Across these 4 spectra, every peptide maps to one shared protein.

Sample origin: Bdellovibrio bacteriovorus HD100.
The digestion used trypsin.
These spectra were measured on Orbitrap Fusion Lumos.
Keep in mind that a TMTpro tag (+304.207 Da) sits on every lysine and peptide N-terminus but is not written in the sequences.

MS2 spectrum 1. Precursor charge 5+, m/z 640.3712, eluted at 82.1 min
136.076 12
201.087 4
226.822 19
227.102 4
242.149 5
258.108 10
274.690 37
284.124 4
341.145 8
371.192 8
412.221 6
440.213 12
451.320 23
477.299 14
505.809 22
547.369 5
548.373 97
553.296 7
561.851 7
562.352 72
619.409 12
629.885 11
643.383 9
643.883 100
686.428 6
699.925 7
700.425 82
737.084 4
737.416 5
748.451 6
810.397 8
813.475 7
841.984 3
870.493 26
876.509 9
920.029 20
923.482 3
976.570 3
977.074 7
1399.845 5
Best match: TKDGIYLPEGGVIQEIGAEAPK
Estimated confidence: 0.99
Peak identities: immonium Y = 136.076 | internal AE = 201.087 | internal PE = 227.102 | internal IQ = 242.149 | internal QE = 258.108 | y(2)++ = 274.690 | internal PEG = 284.124 | internal PEGG = 341.145 | internal IQE = 371.192 | internal PEGGV = 440.213 | y(1) = 451.320 | b(3)++ = 477.299 | b(4)++ = 505.809 | y(2) = 548.373 | internal PEGGVI = 553.296 | b(5)++ = 562.352 | y(3) = 619.409 | b(6)++ = 643.883 | b(7)++ = 700.425 | y(4) = 748.451 | b(9)++ = 813.475 | b(10)++ = 841.984 | b(11)++ = 870.493 | y(6) = 876.509 | b(12)++ = 920.029 | b(13)++ = 976.570 | b(13)++ isotope = 977.074 | b(7) = 1399.845

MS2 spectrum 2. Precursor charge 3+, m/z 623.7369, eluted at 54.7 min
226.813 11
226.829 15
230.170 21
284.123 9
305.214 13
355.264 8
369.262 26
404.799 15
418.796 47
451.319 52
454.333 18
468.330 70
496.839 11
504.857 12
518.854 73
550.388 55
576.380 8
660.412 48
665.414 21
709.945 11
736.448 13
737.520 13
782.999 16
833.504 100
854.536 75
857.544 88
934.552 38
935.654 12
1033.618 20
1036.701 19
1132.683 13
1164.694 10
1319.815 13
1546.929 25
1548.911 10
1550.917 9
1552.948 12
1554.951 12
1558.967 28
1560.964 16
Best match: KVVTPADVK
Estimated confidence: 0.99
Peak identities: internal PAD = 284.123 | cleaved tag = 305.214 | b(1)++ = 369.262 | b(2)++ = 418.796 | y(1) = 451.319 | b(3)++ = 468.330 | b(4)++ = 518.854 | y(2) = 550.388 | b(7)++ = 660.412 | y(3) = 665.414 | b(8)++ = 709.945 | y(4) = 736.448 | b(1) = 737.520 | y(5) = 833.504 | y(6) = 934.552 | b(3) = 935.654 | y(7) = 1033.618 | b(4) = 1036.701 | y(8) = 1132.683 | b(7) = 1319.815

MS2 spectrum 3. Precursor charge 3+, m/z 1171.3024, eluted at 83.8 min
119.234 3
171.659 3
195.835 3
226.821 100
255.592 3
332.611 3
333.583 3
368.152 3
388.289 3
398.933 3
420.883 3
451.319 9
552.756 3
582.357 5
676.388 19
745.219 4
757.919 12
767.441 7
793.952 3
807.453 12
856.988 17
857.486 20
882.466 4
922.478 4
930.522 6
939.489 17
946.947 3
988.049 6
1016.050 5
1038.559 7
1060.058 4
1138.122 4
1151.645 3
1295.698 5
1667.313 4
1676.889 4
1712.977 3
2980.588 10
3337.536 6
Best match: AVEEKADYVVFNGSVGSLVGDNAMK
Estimated confidence: 0.99
Peak identities: y(1) = 451.319 | y(2) = 582.357 | b(7)++ = 676.388 | b(8)++ = 757.919 | y(4) = 767.441 | b(9)++ = 807.453 | b(10)++ = 856.988 | b(10)++ isotope = 857.486 | y(5) = 882.466 | b(11)++ = 930.522 | y(6) = 939.489 | b(13)++ = 1016.050 | y(7) = 1038.559 | y(8) = 1151.645 | y(10) = 1295.698 | b(10) = 1712.977

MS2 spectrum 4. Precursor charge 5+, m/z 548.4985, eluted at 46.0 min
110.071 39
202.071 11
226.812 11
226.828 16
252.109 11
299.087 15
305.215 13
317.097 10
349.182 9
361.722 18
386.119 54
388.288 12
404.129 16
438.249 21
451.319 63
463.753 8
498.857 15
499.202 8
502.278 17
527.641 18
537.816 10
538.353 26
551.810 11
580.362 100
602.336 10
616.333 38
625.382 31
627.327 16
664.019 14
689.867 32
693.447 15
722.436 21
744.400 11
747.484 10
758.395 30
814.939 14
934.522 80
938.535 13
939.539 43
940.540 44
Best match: IREGDQVEFHLHNHPSSK
Estimated confidence: 0.99
Peak identities: immonium H = 110.071 | cleaved tag = 305.215 | y(4)++ = 361.722 | b(5)++ = 438.249 | y(1) = 451.319 | b(6)++ = 502.278 | y(2) = 538.353 | b(7)++ = 551.810 | b(8)++ = 616.333 | y(3) = 625.382 | b(13)+++ = 627.327 | b(9)++ = 689.867 | y(4) = 722.436 | b(10)++ = 758.395 | b(11)++ = 814.939

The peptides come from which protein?
Copper-containing nitrite reductase (Bd2608, Q6MK08).

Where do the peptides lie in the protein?
IREGDQVEFHLHNHPSSK (89-106), AVEEKADYVVFNGSVGSLVGDNAMK (208-232), TKDGIYLPEGGVIQEIGAEAPK (333-354), KVVTPADVK (455-463).

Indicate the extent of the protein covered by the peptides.
74 of the 471 residues, or 16%.